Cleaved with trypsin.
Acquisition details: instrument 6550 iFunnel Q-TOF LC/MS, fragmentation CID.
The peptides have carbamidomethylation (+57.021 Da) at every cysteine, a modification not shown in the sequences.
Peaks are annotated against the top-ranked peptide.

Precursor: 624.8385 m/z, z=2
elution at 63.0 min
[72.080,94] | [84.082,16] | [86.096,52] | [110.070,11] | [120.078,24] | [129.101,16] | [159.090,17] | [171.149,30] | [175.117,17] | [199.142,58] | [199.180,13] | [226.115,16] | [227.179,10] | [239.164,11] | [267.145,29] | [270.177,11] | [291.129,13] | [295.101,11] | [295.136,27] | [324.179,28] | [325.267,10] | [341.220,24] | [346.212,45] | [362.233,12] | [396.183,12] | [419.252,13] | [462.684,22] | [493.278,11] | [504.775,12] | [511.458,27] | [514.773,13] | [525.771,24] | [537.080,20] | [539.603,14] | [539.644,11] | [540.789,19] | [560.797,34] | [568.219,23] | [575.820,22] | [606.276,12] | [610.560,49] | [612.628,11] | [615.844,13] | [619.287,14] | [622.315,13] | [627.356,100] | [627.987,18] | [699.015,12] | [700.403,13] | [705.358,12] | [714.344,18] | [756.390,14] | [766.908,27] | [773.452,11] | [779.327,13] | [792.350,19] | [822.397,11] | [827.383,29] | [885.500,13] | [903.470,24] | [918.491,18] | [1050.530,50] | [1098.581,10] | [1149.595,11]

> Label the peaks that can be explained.
175.117 [y1 +R], 627.356 [y5], 756.390 [y6 +E], 903.470 [y7 +F], 1050.530 [y8 +F], 525.771 [y8++], 1149.595 [y9 +V], 199.142 [b2 +VV], 346.212 [b3 +F], 493.278 [b4 +F], 622.315 [b5 +E], 171.149 [a2], 615.844 [parent-H2O++], 226.115 [internal-PQ], 72.080 [immonium V], 86.096 [immonium L/I], 120.078 [immonium F]

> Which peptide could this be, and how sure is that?
VVFFEPQNLR - confident